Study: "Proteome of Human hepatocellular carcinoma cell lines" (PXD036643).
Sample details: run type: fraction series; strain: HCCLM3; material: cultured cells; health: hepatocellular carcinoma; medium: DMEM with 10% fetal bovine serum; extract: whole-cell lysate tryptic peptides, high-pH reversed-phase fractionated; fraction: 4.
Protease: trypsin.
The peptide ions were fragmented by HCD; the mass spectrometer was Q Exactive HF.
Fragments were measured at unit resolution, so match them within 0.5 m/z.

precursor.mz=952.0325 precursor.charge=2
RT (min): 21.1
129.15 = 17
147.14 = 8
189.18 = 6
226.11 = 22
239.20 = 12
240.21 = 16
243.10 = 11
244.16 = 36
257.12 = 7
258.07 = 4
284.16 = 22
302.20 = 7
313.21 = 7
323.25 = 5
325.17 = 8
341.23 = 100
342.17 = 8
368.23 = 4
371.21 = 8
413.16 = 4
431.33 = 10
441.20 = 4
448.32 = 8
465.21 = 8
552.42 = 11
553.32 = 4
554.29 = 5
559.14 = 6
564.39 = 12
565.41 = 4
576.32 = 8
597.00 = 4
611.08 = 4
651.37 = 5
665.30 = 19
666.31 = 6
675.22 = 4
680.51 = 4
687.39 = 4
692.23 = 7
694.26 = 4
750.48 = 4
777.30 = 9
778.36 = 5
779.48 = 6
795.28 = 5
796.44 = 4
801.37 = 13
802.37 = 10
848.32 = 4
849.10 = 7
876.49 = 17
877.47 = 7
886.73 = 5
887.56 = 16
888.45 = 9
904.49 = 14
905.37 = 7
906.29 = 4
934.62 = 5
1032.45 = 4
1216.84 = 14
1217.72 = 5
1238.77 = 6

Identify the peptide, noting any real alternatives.
STLEQKPSKPAAPQVPPK
Estimated probability: 99%

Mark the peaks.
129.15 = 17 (y1-H2O)
147.14 = 8 (y1)
189.18 = 6 (b2)
226.11 = 22 (y2-H2O)
239.20 = 12 (n/a)
240.21 = 16 (n/a)
243.10 = 11 (n/a)
244.16 = 36 (y2)
257.12 = 7 (n/a)
258.07 = 4 (n/a)
284.16 = 22 (b3-H2O)
302.20 = 7 (b3)
313.21 = 7 (n/a)
323.25 = 5 (y3-H2O)
325.17 = 8 (n/a)
341.23 = 100 (y3)
342.17 = 8 (n/a)
368.23 = 4 (n/a)
371.21 = 8 (n/a)
413.16 = 4 (b4-H2O)
431.33 = 10 (b4)
441.20 = 4 (n/a)
448.32 = 8 (n/a)
465.21 = 8 (n/a)
552.42 = 11 (n/a)
553.32 = 4 (n/a)
554.29 = 5 (n/a)
559.14 = 6 (b5)
564.39 = 12 (n/a)
565.41 = 4 (n/a)
576.32 = 8 (n/a)
597.00 = 4 (n/a)
611.08 = 4 (n/a)
651.37 = 5 (n/a)
665.30 = 19 (y6)
666.31 = 6 (y6 13C)
675.22 = 4 (n/a)
680.51 = 4 (n/a)
687.39 = 4 (b6)
692.23 = 7 (n/a)
694.26 = 4 (n/a)
750.48 = 4 (n/a)
777.30 = 9 (n/a)
778.36 = 5 (n/a)
779.48 = 6 (n/a)
795.28 = 5 (n/a)
796.44 = 4 (n/a)
801.37 = 13 (y15²⁺)
802.37 = 10 (n/a)
848.32 = 4 (n/a)
849.10 = 7 (n/a)
876.49 = 17 (n/a)
877.47 = 7 (n/a)
886.73 = 5 (n/a)
887.56 = 16 (y9-NH3)
888.45 = 9 (y9-NH3 13C)
904.49 = 14 (y9)
905.37 = 7 (y9 13C)
906.29 = 4 (n/a)
934.62 = 5 (n/a)
1032.45 = 4 (n/a)
1216.84 = 14 (y12)
1217.72 = 5 (y12 13C)
1238.77 = 6 (b12)

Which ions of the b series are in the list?
b2, b3, b4, b5, b6 and b12.

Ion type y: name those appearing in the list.
y1, y2, y3, y6, y9, y12 and y15.

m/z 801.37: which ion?
It is y15²⁺ at m/z 801.37: the last 15 residues (EQKPSKPAAPQVPPK), charge 2+.